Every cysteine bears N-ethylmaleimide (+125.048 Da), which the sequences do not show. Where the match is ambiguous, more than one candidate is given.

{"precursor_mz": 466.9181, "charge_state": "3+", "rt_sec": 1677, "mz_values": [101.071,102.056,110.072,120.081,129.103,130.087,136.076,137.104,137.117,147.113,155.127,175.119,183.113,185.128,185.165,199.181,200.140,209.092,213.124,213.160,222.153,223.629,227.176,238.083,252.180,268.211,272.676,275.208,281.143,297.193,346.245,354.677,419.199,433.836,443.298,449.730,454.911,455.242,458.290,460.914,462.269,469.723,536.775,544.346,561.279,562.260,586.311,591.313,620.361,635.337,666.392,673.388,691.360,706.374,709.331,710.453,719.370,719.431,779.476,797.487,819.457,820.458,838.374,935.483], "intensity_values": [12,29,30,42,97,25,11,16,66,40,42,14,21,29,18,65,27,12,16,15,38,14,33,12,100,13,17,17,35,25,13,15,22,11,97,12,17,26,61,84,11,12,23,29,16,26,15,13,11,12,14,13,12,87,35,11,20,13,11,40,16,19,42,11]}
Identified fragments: 147.113 -> y1 +K, 275.208 -> y2 +K, 346.245 -> y3 +A, 443.298 -> y4 +P, 222.153 -> y4 2+, 544.346 -> y5 +T, 272.676 -> y5 2+, 673.388 -> y6 +E, 820.458 -> y7 +F, 935.483 -> y8 +D, 536.775 -> y9 2+ +H, 586.311 -> y10 2+ +V, 129.103 -> y1-H2O, 130.087 -> y1-NH3, 223.629 -> b4-H2O 2+, 561.279 -> b5-H2O, 562.260 -> b5-NH3, 281.143 -> b5-H2O 2+, 709.331 -> b6-NH3, 354.677 -> b6-H2O 2+, 838.374 -> b7-NH3, 419.199 -> b7-H2O 2+, 469.723 -> b8-H2O 2+, 101.071 -> a1, 200.140 -> a2, 460.914 -> p-H2O 3+, 297.193 -> internal-PAK, 102.056 -> Imm-E, 110.072 -> Imm-H, 120.081 -> Imm-F
Leading candidate: QVVHDFETPAKK 99%
Mods: none | Elemental formula: C63H99N17O19 | Error: +1.5 ppm | Matched intensity: 51% | Precursor neutral mass: 1397.732 Da | Order not shown by the fragments: Q1-V2

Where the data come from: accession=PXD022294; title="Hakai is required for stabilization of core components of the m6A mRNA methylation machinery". This sample is of Drosophila melanogaster origin. The digesting enzyme was trypsin. The peptide ions were fragmented by HCD; the mass spectrometer was Q Exactive Plus.